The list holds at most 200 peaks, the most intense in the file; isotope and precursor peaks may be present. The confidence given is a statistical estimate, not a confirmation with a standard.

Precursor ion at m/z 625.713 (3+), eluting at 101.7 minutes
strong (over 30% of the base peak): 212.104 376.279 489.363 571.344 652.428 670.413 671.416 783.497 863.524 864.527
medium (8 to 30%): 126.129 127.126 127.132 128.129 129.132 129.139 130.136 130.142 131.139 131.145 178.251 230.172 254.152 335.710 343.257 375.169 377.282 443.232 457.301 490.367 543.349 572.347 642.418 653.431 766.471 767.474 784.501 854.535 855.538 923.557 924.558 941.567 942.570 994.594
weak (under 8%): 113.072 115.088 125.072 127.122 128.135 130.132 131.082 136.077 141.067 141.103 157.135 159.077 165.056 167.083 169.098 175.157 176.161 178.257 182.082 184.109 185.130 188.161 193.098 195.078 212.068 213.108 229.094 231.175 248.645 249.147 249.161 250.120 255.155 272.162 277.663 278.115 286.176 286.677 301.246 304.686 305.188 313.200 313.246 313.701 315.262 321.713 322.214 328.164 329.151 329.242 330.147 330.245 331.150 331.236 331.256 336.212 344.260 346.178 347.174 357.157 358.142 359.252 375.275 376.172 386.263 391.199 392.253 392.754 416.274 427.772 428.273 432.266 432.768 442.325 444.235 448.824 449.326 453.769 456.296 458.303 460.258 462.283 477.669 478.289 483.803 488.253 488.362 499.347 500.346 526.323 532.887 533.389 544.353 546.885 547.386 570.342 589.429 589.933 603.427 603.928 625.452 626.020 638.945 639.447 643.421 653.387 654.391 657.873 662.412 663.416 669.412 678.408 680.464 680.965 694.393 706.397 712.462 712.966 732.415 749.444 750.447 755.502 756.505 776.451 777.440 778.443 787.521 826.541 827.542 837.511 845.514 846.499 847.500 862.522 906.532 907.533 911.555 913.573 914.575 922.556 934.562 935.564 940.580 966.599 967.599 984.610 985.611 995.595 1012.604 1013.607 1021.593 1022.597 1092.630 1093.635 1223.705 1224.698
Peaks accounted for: 376.279 y1+ | 489.363 y2+ | 652.428 y3+ | 766.471 y4+ | 863.524 y5+ | 432.266 y5++ | 934.562 y6+ | 1021.593 y7+ | 1092.630 y8+ | 343.257 b1+ | 457.301 b2+ | 571.344 b3+ | 670.413 b4+ | 783.497 b5+ | 854.535 b6+ | 941.567 b7+ | 1012.604 b8+ | 1223.705 b10+ | 359.252 y1-NH3+ | 749.444 y4-NH3+ | 846.499 y5-NH3+ | 653.387 b4-NH3+ | 837.511 b6-NH3+ | 923.557 b7-H2O+ | 994.594 b8-H2O+ | 315.262 a1+ | 543.349 a3+ | 642.418 a4+ | 755.502 a5+ | 826.541 a6+ | 913.573 a7+ | 984.610 a8+ | 131.082 int. AS-CO | 141.067 int. AS-H2O | 141.103 int. AP-CO | 157.135 int. LA-CO | 159.077 int. AS | 169.098 int. AP | 184.109 int. PN-CO | 185.130 int. LA | 212.104 int. PN | 229.094 int. NN | 250.120 int. NY-CO | 254.152 int. LAS-H2O | 272.162 int. LAS | 278.115 int. NY | 328.164 int. NNV | 375.169 int. PNY | 391.199 int. NYI | 488.253 int. PNYI | 136.077 imm(Y) | 230.172 whole tag | 126.129 reporter | 127.122 reporter | 127.126 reporter | 127.132 reporter | 128.129 reporter | 128.135 reporter | 129.132 reporter | 129.139 reporter | 130.132 reporter | 130.136 reporter | 130.142 reporter | 131.139 reporter | 131.145 reporter | 213.108 int. PN M+1 | 231.175 whole tag M+1 | 255.155 int. LAS-H2O M+1 | 344.260 b1+ M+1 | 376.172 int. PNY M+1 | 377.282 y1+ M+1 | 432.768 y5++ M+1 | 458.303 b2+ M+1 | 490.367 y2+ M+1 | 544.353 a3+ M+1 | 572.347 b3+ M+1 | 643.421 a4+ M+1 | 653.431 y3+ M+1 | 654.391 b4-NH3+ M+1 | 671.416 b4+ M+1 | 750.447 y4-NH3+ M+1 | 756.505 a5+ M+1 | 767.474 y4+ M+1 | 784.501 b5+ M+1 | 827.542 a6+ M+1 | 847.500 y5-NH3+ M+1 | 855.538 b6+ M+1 | 864.527 y5+ M+1 | 914.575 a7+ M+1 | 924.558 b7-H2O+ M+1 | 935.564 y6+ M+1 | 942.570 b7+ M+1 | 985.611 a8+ M+1 | 995.595 b8-H2O+ M+1 | 1013.607 b8+ M+1 | 1022.597 y7+ M+1 | 1093.635 y8+ M+1 | 1224.698 b10+ M+1
Matches:
  (tmt)-INNVLASAPNYIK(tmt)	99%
Modified residues: a TMT 6/10/11-plex tag on the N-terminus and a TMT 6/10/11-plex tag on K13
Monoisotopic mass: 1874.1031 Da
Matched intensity: 84%
Backbone bonds with an ion: 12 of 12
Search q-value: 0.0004
Taxon: Desulfitobacterium hafniense
Neutral mass: 1874.117 Da

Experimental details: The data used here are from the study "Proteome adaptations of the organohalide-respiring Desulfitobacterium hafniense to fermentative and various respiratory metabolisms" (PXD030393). The sample was prepared from Desulfitobacterium hafniense DCB-2. Sample conditions: strain: DCB-2; material: cells; extract: OFF-Gel peptide fraction; fraction: 12. Peptides were generated by digestion with trypsin. The peptide ions were fragmented by HCD; the mass spectrometer was Orbitrap Fusion Lumos.